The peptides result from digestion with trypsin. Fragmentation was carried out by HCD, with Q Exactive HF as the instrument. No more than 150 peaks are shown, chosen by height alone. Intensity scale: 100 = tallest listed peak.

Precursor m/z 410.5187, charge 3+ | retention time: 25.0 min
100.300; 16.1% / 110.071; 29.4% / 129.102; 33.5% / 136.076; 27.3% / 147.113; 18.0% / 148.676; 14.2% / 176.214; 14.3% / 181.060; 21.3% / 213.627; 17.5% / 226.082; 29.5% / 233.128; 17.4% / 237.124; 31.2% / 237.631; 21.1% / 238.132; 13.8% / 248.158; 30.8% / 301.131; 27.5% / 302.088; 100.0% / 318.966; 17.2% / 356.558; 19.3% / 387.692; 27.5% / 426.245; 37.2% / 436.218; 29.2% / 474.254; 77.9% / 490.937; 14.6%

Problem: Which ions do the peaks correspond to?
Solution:
110.071,H immonium
129.102,y1-18
136.076,Y immonium
147.113,y1
226.082,b2-18
237.631,y4^2+
238.132,y4^2+ 13C
248.158,y2
301.131,int YH
387.692,y6^2+
436.218,y7^2+
474.254,y4

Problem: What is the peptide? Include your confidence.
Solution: ENDPYHPETK (prob. 0.99)